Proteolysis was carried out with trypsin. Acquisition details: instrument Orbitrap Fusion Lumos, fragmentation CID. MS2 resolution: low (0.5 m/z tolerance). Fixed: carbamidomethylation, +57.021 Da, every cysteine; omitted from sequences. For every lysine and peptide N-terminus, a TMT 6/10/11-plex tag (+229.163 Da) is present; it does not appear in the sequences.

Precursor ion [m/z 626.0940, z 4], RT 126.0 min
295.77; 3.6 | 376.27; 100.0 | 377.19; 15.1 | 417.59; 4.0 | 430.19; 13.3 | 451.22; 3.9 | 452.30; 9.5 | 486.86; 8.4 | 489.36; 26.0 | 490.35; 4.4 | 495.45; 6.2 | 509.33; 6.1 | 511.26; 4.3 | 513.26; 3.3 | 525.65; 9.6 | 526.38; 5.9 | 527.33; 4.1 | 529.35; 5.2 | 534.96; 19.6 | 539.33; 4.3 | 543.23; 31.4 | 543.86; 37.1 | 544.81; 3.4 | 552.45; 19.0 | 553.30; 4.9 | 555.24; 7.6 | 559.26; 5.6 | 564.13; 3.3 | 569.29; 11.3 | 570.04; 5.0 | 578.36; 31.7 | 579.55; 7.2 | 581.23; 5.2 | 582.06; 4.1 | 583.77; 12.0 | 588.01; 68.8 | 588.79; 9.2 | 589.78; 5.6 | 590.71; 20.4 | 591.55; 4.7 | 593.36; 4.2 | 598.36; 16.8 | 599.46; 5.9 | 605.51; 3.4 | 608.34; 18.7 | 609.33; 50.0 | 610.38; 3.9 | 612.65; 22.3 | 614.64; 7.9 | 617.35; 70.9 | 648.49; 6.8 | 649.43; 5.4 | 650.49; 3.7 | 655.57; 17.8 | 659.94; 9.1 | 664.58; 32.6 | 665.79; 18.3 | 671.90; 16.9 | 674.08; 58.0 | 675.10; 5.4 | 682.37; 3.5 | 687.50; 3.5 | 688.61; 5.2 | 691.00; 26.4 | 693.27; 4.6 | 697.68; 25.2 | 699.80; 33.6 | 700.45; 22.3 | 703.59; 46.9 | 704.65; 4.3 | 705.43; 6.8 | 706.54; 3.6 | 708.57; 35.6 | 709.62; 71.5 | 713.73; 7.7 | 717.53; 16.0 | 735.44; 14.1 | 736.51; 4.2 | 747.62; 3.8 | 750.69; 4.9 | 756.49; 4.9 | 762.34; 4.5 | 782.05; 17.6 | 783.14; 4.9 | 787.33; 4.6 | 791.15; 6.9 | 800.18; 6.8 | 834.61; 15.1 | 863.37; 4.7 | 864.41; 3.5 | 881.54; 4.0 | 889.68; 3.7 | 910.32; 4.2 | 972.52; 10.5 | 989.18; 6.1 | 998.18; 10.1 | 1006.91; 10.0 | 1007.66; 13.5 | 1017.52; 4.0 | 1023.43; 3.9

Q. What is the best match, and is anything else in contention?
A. {"VFTASPASIAATSFSEDTLK": "99%"}

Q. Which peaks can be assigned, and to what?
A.
y1	376.27
y1 M+1	377.19
y2	489.36
y2 M+1	490.35
y7^2+	534.96
y8^2+	578.36
b10^2+	588.01
b4	648.49
y10^2+	664.58
b12^2+	674.08
y11-H2O^2+	691.00
y11^2+	699.80
y4	705.43
y4 M+1	706.54
b13-H2O^2+	708.57
b13^2+ or b5-H2O	717.53
b5	735.44
b5 M+1	736.51
b14-H2O^2+	782.05
y5 or b15^2+	834.61
b8-H2O	972.52
b18-H2O^2+	998.18
b18^2+	1006.91

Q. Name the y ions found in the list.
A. y1, y2, y4, y7, y8, y10 and y11.

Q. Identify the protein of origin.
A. Collagen alpha-1(XVII) chain (COL17A1, Q9UMD9), residues 370 to 389.

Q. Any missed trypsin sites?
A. No site was missed.